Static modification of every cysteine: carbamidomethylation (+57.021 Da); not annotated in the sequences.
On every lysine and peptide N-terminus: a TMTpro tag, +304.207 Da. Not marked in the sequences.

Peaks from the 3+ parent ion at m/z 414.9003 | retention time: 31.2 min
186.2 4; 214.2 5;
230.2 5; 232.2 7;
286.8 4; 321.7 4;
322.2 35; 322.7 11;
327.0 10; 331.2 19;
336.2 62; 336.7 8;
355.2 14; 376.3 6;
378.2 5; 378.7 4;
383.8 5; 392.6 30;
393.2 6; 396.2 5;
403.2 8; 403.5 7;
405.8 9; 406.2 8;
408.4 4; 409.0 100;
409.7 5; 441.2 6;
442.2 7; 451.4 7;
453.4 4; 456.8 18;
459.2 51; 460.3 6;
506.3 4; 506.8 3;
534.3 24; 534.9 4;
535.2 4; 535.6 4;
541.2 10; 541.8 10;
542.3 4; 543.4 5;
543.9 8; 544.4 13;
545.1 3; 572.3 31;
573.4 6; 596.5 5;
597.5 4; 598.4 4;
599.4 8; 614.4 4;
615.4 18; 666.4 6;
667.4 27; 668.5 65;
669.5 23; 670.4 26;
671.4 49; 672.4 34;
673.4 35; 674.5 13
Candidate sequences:
  NDHIQVGR - almost certain, 99%
Modifications: only the fixed ones
Molecular formula: C46[13C]7H88N16[15N]2O16
Precursor mass error: -0.8 ppm
Backbone bonds with an ion: 5 of 7
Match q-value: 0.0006
Protein: DnaJ homolog subfamily C member 10 (DNAJC10, Q8IXB1)
Position in protein: 393-400
Protein's organism: Homo sapiens
Peak labels: 409.0 [precursor-H2O+++], 336.2 [b3++], 459.2 [y4], 671.4 [b3], 572.3 [y5], 392.6 [b4++], 534.3 [b2], 331.2 [y3], 456.8 [b5++], 355.2 [y6++], 232.2 [y2], 573.4 [y5 isotope], 460.3 [y4 isotope], 230.2 [y4++], 286.8 [y5++]

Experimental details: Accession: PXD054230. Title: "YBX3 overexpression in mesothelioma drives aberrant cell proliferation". Biological source: Homo sapiens. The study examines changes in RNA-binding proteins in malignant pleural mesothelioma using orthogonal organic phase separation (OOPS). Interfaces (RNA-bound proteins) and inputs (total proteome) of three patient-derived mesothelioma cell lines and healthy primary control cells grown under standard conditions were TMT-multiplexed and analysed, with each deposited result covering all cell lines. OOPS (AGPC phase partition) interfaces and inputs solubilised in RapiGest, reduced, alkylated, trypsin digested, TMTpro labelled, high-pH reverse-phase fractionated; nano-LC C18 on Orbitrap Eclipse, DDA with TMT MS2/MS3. Recorded for this sample: material: cultured cells; mixed conditions: mesothelioma patient-derived cell lines 7T, 8T, 13T and healthy primary control cells. The peptides come from proteins digested with trypsin. Method used for fragmentation: CID. The fragment scans are low resolution (about ±0.5 m/z).